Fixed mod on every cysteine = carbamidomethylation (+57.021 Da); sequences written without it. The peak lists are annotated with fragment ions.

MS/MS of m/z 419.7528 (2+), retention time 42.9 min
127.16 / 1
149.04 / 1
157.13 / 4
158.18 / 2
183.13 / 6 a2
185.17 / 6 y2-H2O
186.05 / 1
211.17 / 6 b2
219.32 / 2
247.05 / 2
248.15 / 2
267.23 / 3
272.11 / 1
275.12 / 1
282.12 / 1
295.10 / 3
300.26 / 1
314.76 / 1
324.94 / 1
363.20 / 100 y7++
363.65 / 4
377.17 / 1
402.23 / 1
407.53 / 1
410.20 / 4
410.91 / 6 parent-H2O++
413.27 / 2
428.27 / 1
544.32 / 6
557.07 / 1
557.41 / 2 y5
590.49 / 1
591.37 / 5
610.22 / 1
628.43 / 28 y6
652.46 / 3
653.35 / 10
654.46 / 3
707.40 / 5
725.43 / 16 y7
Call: IPAEKPAL
Confidence in the match: 0.99
PTMs: none | Elemental formula: C39H67N9O11 | Calculated monoisotopic mass: 837.4960 Da | Precursor error: -5.9 ppm | Matched intensity: 69% | Cleavages seen: 3 of 7 | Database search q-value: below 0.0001 | Source protein: Adenosine kinase (AB1Y20_022807, A0AB34JEE0) | Residues: 335-342 | Taxon: Prymnesium parvum | Stretches of unproven order: E4-L8

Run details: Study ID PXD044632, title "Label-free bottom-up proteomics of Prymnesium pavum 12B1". The material is from Prymnesium parvum. Experimental condition: strain: 12B1; material: lyophilized cell pellet; extract: tryptic peptides (urea/SDS lysate). The sample was digested using trypsin. The measurements used Orbitrap Fusion as the mass spectrometer and CID for fragmentation. The fragment scans are low resolution (about ±0.5 m/z).